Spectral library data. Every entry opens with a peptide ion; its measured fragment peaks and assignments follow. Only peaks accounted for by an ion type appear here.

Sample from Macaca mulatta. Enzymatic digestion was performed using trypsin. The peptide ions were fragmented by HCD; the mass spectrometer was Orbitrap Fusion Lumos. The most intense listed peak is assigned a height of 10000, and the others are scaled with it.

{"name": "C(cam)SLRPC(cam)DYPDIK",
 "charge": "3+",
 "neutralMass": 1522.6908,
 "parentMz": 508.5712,
 "moz": [129.1022, 130.0862, 133.0430, 136.0756, 147.1128, 213.0873, 220.0754, 236.6422, 242.1868, 248.0702, 250.6185, 259.1320, 260.1974, 326.1720, 343.1451, 357.2255, 373.1191, 375.2250, 376.1520, 436.1834, 445.1885, 472.2783, 500.2305, 502.5701, 504.2285, 517.2563, 526.7206, 529.2212, 536.1840, 582.2818, 623.7544, 635.3416, 638.8239, 682.3398, 748.2617, 750.3713, 872.3419, 889.3678, 1007.4505, 1035.4108, 1052.4319, 1264.5122],
 "rel": [3369, 1780, 2395, 5063, 4399, 4082, 2061, 398, 973, 902, 374, 696, 10000, 609, 417, 459, 867, 374, 602, 674, 1281, 3298, 1766, 425, 771, 1294, 816, 445, 370, 1005, 707, 1890, 2625, 3311, 697, 524, 1956, 4580, 994, 624, 2190, 945],
 "assignment": ["y1-H2O+", "y1-NH3+", "a1+", "immonium Y", "y1+", "int PD", "a2+", "y4++", "y2-H2O+", "b2+", "b4-NH3++", "b4++", "y2+", "int PDI", "b3-H2O+", "int SLR", "int PC(cam)D", "y3+", "int DYP", "b7-H2O++", "b7++", "y4+", "b4-NH3+", "prec-H2O+++", "y8++", "b4+", "b8++", "int RPC(cam)D", "int PC(cam)DY", "y9++", "b10-H2O++", "y5+", "y10++", "y11++", "int PC(cam)DYPD", "y6+", "b7-NH3+", "b7+", "y8+", "b8-NH3+", "b8+", "b10+"]}
Assignment confidence: firm

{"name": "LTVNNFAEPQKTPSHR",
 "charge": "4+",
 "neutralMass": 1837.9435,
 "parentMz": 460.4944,
 "moz": [175.1192, 187.1440, 215.1392, 317.5105, 354.2151, 418.7230, 475.7632, 496.2652, 531.2789, 542.2957, 575.8033, 597.3114, 725.4080, 763.3773, 853.4655, 950.5197],
 "rel": [3141, 2345, 1305, 1003, 1658, 1294, 10000, 7042, 2812, 2046, 1703, 3746, 4574, 1891, 1494, 2771],
 "assignment": ["y1+", "a2+", "b2+", "y8+++", "int PQK", "y7-NH3++", "y8++", "y4+", "y9-H2O++", "b5+", "y10++", "y5+", "y6+", "y13++", "y7+", "y8+"]}
Assignment confidence: firm

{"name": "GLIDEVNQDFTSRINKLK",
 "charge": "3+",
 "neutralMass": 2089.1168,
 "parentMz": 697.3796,
 "moz": [171.1127, 201.1236, 217.0818, 229.1186, 243.1088, 243.1451, 245.0772, 260.1976, 284.1975, 344.1459, 358.1613, 388.2941, 399.2250, 502.3369, 528.2668, 553.8384, 611.3517, 640.6780, 666.3768, 666.8683, 675.3821, 723.3973, 723.8931, 732.4037, 772.9379, 773.4175, 781.9377, 837.4548, 837.9509, 846.4586, 894.9650, 895.4642, 903.9716, 951.5081, 952.0057, 959.6007, 960.5153, 1106.6682, 1221.6909, 1349.7533, 1463.7957],
 "rel": [1292, 564, 202, 1233, 220, 172, 859, 662, 676, 323, 728, 270, 352, 277, 268, 397, 335, 195, 206, 269, 670, 231, 726, 3909, 181, 649, 2849, 669, 785, 3030, 655, 1519, 10000, 359, 659, 386, 3027, 779, 586, 234, 353],
 "assignment": ["b2+", "int ID-CO", "int DE-CO", "int ID", "int NQ", "int NK", "int DE", "y2+", "b3+", "int DEV", "int IDE", "y3+", "b4+", "y4+", "b5+", "y9++", "y10++", "y16+++", "y11-H2O++", "y11-NH3++", "y11++", "y12-H2O++", "y12-NH3++", "y12++", "y13-H2O++", "y13-NH3++", "y13++", "y14-H2O++", "y14-NH3++", "y14++", "y15-H2O++", "y15-NH3++", "y15++", "y16-H2O++", "y16-NH3++", "y8+", "y16++", "y9+", "y10+", "y11+", "y12+"]}
Assignment confidence: firm